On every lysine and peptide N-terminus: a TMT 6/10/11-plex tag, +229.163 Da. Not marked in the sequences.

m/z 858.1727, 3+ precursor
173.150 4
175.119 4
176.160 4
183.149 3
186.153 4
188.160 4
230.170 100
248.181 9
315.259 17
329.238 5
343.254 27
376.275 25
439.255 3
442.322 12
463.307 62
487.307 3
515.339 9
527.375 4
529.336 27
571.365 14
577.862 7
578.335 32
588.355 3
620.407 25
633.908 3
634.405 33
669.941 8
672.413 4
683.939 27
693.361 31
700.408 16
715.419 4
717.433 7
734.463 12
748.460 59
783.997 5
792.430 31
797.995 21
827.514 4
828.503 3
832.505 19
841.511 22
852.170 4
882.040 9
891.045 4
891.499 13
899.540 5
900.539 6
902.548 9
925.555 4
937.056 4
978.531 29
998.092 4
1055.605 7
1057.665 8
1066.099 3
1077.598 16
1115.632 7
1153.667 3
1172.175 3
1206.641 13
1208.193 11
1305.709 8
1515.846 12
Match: IVEEKPIVEVSVVDDSK 0.99
Modified residues: only the fixed ones
Monoisotopic mass: 2571.4980 Da
Precursor mass error: -0.7 ppm
Intensity explained: 82%
Backbone bonds with an ion: 16 of 16
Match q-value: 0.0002
Protein's organism: Drosophila melanogaster
Neutral mass: 2571.496 Da
Assignments: {"intact tag": 230.170, "a1": 315.259, "b1": 343.254, "y1": 376.275, "int. PIVE": 439.255, "b2": 442.322, "y2": 463.307, "int. EK": 487.307, "b5++": 529.336, "b3": 571.365, "b6++": 577.862, "y3": 578.335, "b7++": 634.405, "a4": 672.413, "b8++": 683.939, "y4": 693.361, "b4": 700.408, "int. VEEK": 715.419, "b9++": 748.460, "y5": 792.430, "b10++": 797.995, "b11-H2O++": 832.505, "b11++": 841.511, "parent-H2O+++": 852.170, "b12-H2O++": 882.040, "b12++": 891.045, "y6": 891.499, "y13++": 937.056, "y7": 978.531, "b14++": 998.092, "b15++": 1055.605, "b5": 1057.665, "y15++": 1066.099, "y8": 1077.598, "y16++": 1115.632, "y9": 1206.641, "y10": 1305.709, "y12": 1515.846}

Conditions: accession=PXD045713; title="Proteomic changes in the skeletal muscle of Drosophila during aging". The sample is from Drosophila melanogaster. Recorded for this sample: run type: fraction series; strain: w1118; material: thorax (skeletal muscle), male; mixed conditions: age 1 week and 8 weeks; fraction: 13. The proteins had been digested by trypsin. Fragmentation: HCD; instrument: Orbitrap Fusion.